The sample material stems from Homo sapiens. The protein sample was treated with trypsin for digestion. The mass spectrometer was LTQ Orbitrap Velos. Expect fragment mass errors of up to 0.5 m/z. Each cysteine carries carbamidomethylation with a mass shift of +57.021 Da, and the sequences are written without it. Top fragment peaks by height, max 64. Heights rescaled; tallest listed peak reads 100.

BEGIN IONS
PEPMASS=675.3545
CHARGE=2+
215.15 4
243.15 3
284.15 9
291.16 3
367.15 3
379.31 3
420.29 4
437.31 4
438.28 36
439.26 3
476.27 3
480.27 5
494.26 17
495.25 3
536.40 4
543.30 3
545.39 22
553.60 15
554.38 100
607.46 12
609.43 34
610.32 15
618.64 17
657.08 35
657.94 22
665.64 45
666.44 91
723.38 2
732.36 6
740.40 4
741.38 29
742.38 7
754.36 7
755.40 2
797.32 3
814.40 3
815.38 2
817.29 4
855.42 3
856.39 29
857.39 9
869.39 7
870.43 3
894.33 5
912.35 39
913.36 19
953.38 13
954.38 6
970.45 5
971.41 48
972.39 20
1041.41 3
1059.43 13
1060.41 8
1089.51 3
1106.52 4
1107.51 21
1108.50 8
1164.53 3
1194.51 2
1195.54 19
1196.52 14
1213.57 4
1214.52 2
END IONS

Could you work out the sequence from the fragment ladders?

Precursor m/z = 675.3545, charge = 2+, neutral mass = 1348.694 Da.

With water plus a proton (19.018) as the starting point, the y ladder from the C-terminus reads:
y? 291.16: +272.14 = an unread stretch
y? 438.28: +147.12 = F
y? 741.38: +303.10 = a gap that may be F + R, or M(+15.99) + R (this step gives no order)
y? 856.39: +115.01 = D
y? 971.41: +115.02 = D
y? 1107.51: +136.10 = an unread stretch
End of the y ladder to MH+: 242.19 = a gap that may be E + L/I, or K/Q + N (this step gives no order)

b series from the N-terminal end, starting value H+ (1.007):
b2 243.15: +242.14 = a gap that may be E + L/I, or K/Q + N (this step gives no order)
b? 379.31: +136.16 = an unread stretch
b? 494.26: +114.95 = D
b? 609.43: +115.17 = D
b? 797.32: +187.89 = a gap that may be G + M, or S + T (this step gives no order)
b? 912.35: +115.03 = D
b? 1059.43: +147.08 = F
b? 1195.54: +136.11 = an unread stretch
Mass difference, last b ion to MH+ minus H2O: 136.15 = an unread stretch

The steps fix [242.14][136.16]DD[187.89]DF[136.11][136.15], where a mass stands for residues that they leave open.

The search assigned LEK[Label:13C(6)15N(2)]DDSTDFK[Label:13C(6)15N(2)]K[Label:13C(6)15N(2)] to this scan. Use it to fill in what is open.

242.14 = LE (calculated 242.127)
136.16 = K[Label:13C(6)15N(2)] (calculated 136.109)
187.89 = ST (calculated 188.080)
136.11 = K[Label:13C(6)15N(2)] (calculated 136.109)
136.15 = K[Label:13C(6)15N(2)] (calculated 136.109)
Whole peptide: calculated 1348.694 Da, measured 1348.694.

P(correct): 0.99
What each peak is: a2 215.15 | b2 243.15 | y2 291.16 | b3 379.31 | y3-H2O 420.29 | y3 438.28 | y3 isotope 439.26 | b4-H2O 476.27 | b4 494.26 | b4 isotope 495.25 | y9-H2O++ 545.39 | y9++ 554.38 | b5 609.43 | b5 isotope 610.32 | y10++ 618.64 | p-H2O++ 666.44 | y6-H2O 723.38 | y6 741.38 | y6 isotope 742.38 | b7 797.32 | y7 856.39 | y7 isotope 857.39 | b8-H2O 894.33 | b8 912.35 | b8 isotope 913.36 | y8-H2O 953.38 | y8 971.41 | y8 isotope 972.39 | b9-H2O 1041.41 | b9 1059.43 | b9 isotope 1060.41 | y9-H2O 1089.51 | y9 1107.51 | y9 isotope 1108.50 | b10 1195.54 | b10 isotope 1196.52